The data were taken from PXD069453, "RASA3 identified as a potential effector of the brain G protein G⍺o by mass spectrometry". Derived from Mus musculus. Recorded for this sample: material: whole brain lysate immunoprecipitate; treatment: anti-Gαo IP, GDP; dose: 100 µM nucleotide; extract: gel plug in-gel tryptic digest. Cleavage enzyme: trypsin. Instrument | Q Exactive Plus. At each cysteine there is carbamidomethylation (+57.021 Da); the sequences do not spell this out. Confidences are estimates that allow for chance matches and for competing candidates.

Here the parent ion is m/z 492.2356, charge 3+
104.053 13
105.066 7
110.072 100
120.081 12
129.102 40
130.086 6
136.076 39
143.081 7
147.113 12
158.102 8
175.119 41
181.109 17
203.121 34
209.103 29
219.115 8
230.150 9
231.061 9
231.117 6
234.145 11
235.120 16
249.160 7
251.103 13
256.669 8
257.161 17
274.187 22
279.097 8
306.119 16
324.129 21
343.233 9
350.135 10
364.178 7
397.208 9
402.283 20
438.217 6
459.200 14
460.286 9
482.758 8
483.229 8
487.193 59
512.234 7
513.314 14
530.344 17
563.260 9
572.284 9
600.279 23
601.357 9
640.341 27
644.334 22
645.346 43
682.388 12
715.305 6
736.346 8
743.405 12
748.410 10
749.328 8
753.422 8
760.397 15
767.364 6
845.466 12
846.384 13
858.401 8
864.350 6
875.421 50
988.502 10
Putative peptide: HADYLN(deam)DDQKVR (secure)
Molecular formula: C62H95N19O23
Monoisotopic mass: 1473.6848 Da
Mass error: +0.1 ppm
Matched intensity: 56%
Backbone bonds with an ion: 9 of 11
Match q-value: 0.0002
Organism: Mus musculus
Neutral mass: 1473.685 Da
Stretches of unproven order: H1-A2
Interpreted peaks:
104.053 13 ?
105.066 7 ?
110.072 100 Imm-H
120.081 12 ?
129.102 40 ?
130.086 6 ?
136.076 39 Imm-Y
143.081 7 ?
147.113 12 ?
158.102 8 ?
175.119 41 y1
181.109 17 a2
203.121 34 ?
209.103 29 b2
219.115 8 ?
230.150 9 ?
231.061 9 N(deam)D internal
231.117 6 ?
234.145 11 ?
235.120 16 ?
249.160 7 ?
251.103 13 DY-28 internal
256.669 8 ?
257.161 17 y2-17
274.187 22 y2
279.097 8 DY internal
306.119 16 b3-18
324.129 21 b3
343.233 9 ?
350.135 10 ADY internal
364.178 7 ?
397.208 9 ?
402.283 20 y3
438.217 6 y7(2+)
459.200 14 a4
460.286 9 ?
482.758 8 ?
483.229 8 ?
487.193 59 b4
512.234 7 ?
513.314 14 y4-17
530.344 17 y4
563.260 9 ?
572.284 9 a5
600.279 23 b5
601.357 9 ?
640.341 27 ?
644.334 22 ?
645.346 43 ?
682.388 12 ?
715.305 6 b6
736.346 8 ?
743.405 12 ?
748.410 10 ?
749.328 8 ?
753.422 8 ?
760.397 15 y6
767.364 6 ?
845.466 12 ?
846.384 13 ?
858.401 8 y7-17
864.350 6 ?
875.421 50 y7
988.502 10 y8